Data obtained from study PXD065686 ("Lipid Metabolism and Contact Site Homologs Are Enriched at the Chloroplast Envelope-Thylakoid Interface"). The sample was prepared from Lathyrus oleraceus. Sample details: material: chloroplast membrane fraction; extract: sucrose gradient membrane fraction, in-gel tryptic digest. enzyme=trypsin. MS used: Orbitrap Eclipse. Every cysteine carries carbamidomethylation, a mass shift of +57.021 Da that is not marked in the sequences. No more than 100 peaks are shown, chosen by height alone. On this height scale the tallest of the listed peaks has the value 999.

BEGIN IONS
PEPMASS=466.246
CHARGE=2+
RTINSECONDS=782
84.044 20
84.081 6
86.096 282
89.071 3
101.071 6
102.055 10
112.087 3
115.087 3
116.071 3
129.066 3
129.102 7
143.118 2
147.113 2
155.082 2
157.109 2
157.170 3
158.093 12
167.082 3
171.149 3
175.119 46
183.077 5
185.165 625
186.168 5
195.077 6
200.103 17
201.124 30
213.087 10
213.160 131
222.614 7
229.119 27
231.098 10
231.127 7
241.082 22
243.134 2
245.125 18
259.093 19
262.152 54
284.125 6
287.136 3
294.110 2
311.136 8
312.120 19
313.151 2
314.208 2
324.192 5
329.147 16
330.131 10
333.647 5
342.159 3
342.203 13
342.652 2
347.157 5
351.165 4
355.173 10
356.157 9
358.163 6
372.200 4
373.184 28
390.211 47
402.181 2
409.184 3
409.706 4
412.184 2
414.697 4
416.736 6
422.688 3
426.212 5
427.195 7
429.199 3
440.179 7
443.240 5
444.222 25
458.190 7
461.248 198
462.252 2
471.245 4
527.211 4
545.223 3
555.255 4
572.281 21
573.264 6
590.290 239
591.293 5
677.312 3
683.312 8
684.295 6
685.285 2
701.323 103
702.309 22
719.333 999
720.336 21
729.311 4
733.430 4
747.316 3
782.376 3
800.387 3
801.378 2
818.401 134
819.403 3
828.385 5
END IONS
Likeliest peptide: LVEEAQSR (0.99)
PTMs: none | Molecular formula: C38H66N12O15 | Intensity explained: 94% | Cleavages seen: 7 of 7 | From protein: Polyamine N-acetyltransferase 1 (KIW84_072501, A0A9D4VMG0) | Stretches of unproven order: none
Peak identities:
  84.044 imm. E-H2O
  86.096 imm. L/I
  101.071 imm. Q
  102.055 imm. E
  112.087 imm. R-NH3
  157.109 y1-H2O+
  158.093 y1-NH3+
  175.119 y1+
  185.165 a2+
  186.168 a2+ M+1
  200.103 AQ internal
  201.124 VE-CO internal
  213.160 b2+
  222.614 y4-NH3++
  229.119 VE internal
  231.098 EE-CO internal
  231.127 y4++
  241.082 EE-H2O internal
  245.125 y2-NH3+
  259.093 EE internal
  262.152 y2+
  287.136 y5-NH3++
  311.136 EAQ-H2O internal
  312.120 EEA-H2O internal
  314.208 a3+
  324.192 b3-H2O+
  329.147 EAQ internal
  330.131 EEA internal
  342.203 b3+
  351.165 y6-H2O++
  358.163 VEE internal
  372.200 y3-H2O+
  373.184 y3-NH3+
  390.211 y3+
  409.706 y7++
  429.199 VEEA internal
  443.240 y4-H2O+
  444.222 y4-NH3+
  458.190 EEAQ internal
  461.248 y4+
  462.252 y4+ M+1
  471.245 b4+
  572.281 y5-H2O+
  573.264 y5-NH3+
  590.290 y5+
  591.293 y5+ M+1
  701.323 y6-H2O+
  702.309 y6-NH3+
  719.333 y6+
  720.336 y6+ M+1
  800.387 y7-H2O+
  801.378 y7-NH3+
  818.401 y7+
  819.403 y7+ M+1